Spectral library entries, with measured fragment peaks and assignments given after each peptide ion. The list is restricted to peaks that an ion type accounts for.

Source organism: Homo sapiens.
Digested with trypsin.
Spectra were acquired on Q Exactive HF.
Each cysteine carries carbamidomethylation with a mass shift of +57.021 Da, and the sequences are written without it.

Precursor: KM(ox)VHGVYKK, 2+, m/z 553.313
110.072 5 imm H
129.102 100 y1-H2O
130.086 16 y1-NH3
136.075 3 imm Y
147.113 31 y1
212.139 7 b2-CH4SO
257.196 4 y2-H2O
275.208 6 y2
311.208 3 b3-CH4SO
438.278 3 y3
457.218 4 HGVY internal
521.317 22 precursor-CH4SO 2+
544.297 7 precursor-H2O 2+
594.360 5 y5
604.351 5 b6-CH4SO
668.356 5 b6
731.410 5 y6
767.419 13 b7-CH4SO
831.404 4 b7
895.513 7 b8-CH4SO
Confidence: almost certain

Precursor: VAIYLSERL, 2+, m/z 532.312
136.076 21 imm Y
143.118 27 a2
171.113 46 b2
249.160 23 IY-CO internal
277.153 13 IY internal
504.279 65 y4
617.360 55 y5
780.428 100 y6
893.500 26 y7
Confidence: almost certain

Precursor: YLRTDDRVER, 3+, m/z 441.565
102.055 2 imm E
112.087 4 imm R-NH3
136.076 35 imm Y
158.093 2 y1-NH3
175.119 16 y1
249.159 9 a2
271.656 5 y4-NH3 2+
280.169 32 y4 2+
304.161 4 y2
328.678 2 y5-H2O 2+
329.169 2 y5-NH3 2+
337.682 100 y5 2+
403.229 10 y3
435.562 2 precursor-H2O 3+
435.889 2 precursor-NH3 3+
445.720 6 y7 2+
460.731 2 b7 2+
500.247 2 DRVE internal
515.257 10 y8-NH3 2+
571.801 14 y9-NH3 2+
574.793 1 b9 2+
649.329 40 b5
764.351 4 b6
Confidence: almost certain